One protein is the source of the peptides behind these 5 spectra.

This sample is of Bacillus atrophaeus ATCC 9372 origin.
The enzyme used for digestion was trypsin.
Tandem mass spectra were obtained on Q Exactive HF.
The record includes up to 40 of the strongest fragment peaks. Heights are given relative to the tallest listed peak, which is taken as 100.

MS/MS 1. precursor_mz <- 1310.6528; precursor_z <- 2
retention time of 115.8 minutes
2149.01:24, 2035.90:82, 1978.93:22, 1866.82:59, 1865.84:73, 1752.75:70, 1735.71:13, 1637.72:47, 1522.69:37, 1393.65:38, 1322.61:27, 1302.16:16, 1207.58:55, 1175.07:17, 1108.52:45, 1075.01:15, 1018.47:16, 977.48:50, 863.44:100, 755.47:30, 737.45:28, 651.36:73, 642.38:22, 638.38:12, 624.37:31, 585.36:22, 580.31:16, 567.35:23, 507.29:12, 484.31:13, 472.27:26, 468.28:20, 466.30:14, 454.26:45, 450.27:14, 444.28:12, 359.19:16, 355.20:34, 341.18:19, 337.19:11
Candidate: TAVSLLGLLDDEADVMNPDANYRK (prob. 99%)
Peak annotations: 580.31 (y4), 651.36 (y5), 863.44 (y7), 977.48 (y8), 1108.52 (y9), 1207.58 (y10), 1322.61 (y11), 1393.65 (y12), 1522.69 (y13), 1637.72 (y14), 1752.75 (y15), 1865.84 (y16), 1978.93 (y17), 1018.47 (y18++), 2149.01 (y19), 1075.01 (y19++), 1175.07 (y21++), 359.19 (b4), 472.27 (b5), 585.36 (b6), 642.38 (b7), 755.47 (b8), 1735.71 (y15-NH3), 341.18 (b4-H2O), 454.26 (b5-H2O), 567.35 (b6-H2O), 624.37 (b7-H2O), 737.45 (b8-H2O), 444.28 (a5)

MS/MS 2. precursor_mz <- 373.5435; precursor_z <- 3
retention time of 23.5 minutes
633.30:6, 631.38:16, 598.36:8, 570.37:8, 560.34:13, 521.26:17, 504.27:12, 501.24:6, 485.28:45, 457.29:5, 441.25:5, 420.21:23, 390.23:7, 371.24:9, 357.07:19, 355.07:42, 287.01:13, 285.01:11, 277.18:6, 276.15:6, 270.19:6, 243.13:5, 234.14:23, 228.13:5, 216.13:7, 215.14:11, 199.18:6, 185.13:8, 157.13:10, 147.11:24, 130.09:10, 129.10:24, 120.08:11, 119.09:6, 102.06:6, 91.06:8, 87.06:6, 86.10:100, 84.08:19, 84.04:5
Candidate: RLTNLTGESK (prob. 99%)
Peak annotations: 147.11 (y1), 234.14 (y2), 420.21 (y4), 521.26 (y5), 270.19 (b2), 371.24 (b3), 485.28 (b4), 598.36 (b5), 129.10 (y1-H2O), 130.09 (y1-NH3), 216.13 (y2-H2O), 457.29 (a4), 570.37 (a5), 215.14 (internal LT), 228.13 (internal NL), 84.04 (E-H2O immonium), 84.08 (K-NH3 immonium), 86.10 (L/I immonium), 87.06 (N immonium), 102.06 (E immonium)

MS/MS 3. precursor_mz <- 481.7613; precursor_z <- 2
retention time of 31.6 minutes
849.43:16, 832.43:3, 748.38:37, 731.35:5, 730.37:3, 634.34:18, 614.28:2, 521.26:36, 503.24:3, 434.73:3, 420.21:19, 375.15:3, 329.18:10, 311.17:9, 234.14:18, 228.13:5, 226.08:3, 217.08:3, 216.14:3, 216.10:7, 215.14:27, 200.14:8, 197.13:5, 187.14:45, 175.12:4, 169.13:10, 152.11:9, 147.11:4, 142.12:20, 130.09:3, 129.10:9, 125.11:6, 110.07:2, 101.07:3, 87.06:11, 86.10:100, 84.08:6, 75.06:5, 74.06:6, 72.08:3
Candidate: LTNLTGESK (prob. 99%)
Peak annotations: 147.11 (y1), 234.14 (y2), 420.21 (y4), 521.26 (y5), 634.34 (y6), 748.38 (y7), 849.43 (y8), 215.14 (b2), 329.18 (b3), 129.10 (y1-H2O), 130.09 (y1-NH3), 216.14 (y2-H2O), 503.24 (y5-H2O), 730.37 (y7-H2O), 731.35 (y7-NH3), 197.13 (b2-H2O), 311.17 (b3-H2O), 187.14 (a2), 200.14 (internal NL-CO), 216.10 (internal TN), 217.08 (internal ES), 228.13 (internal NL), 375.15 (internal TGES), 74.06 (T immonium), 84.08 (K-NH3 immonium), 86.10 (L/I immonium), 87.06 (N immonium)

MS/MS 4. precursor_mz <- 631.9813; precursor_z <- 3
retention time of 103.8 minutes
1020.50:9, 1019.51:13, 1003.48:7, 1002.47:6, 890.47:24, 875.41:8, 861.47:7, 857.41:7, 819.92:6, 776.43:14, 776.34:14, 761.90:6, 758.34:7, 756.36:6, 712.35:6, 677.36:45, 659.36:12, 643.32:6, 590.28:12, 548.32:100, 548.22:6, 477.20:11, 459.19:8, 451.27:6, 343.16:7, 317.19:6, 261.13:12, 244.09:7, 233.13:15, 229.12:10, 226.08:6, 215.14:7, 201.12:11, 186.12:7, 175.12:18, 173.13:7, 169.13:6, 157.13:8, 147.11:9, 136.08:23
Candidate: M[Oxidation]LSEIGEVENVEPYIR (prob. 99%)
Peak annotations: 175.12 (y1), 451.27 (y3), 548.32 (y4), 677.36 (y5), 776.43 (y6), 890.47 (y7), 1019.51 (y8), 261.13 (b2), 477.20 (b4), 590.28 (b5), 776.34 (b7), 875.41 (b8), 659.36 (y5-H2O), 459.19 (b4-H2O), 712.35 (b7-CH4SO), 758.34 (b7-H2O), 857.41 (b8-H2O), 233.13 (a2), 173.13 (internal LS-CO), 201.12 (internal LS), 226.08 (internal EN-H2O), 229.12 (internal EV), 244.09 (internal EN), 343.16 (internal VEN), 136.08 (Y immonium)

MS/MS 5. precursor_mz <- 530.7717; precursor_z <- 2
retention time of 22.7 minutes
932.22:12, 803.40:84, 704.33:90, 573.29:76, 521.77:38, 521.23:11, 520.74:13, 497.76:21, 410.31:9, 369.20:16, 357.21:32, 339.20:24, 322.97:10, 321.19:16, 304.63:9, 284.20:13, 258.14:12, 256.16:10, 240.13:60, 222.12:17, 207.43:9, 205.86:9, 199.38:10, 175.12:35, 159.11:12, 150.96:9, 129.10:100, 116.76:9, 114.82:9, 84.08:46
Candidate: EKVMGFGHR (prob. 99%)
Peak annotations: 175.12 (y1), 369.20 (y3), 573.29 (y5), 704.33 (y6), 803.40 (y7), 258.14 (b2), 357.21 (b3), 240.13 (b2-H2O), 339.20 (b3-H2O), 521.77 (parent-H2O++), 84.08 (K-NH3 immonium)

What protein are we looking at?
Citrate synthase (BATR1942_12355, A0ABM5LZZ4).

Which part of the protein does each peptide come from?
TAVSLLGLLDDEADVMNPDANYRK (96-119), MLSEIGEVENVEPYIR (228-243), EKVMGFGHR (250-258), RLTNLTGESK (276-285), LTNLTGESK (277-285).

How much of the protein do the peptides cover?
59 out of 372 residues (16%).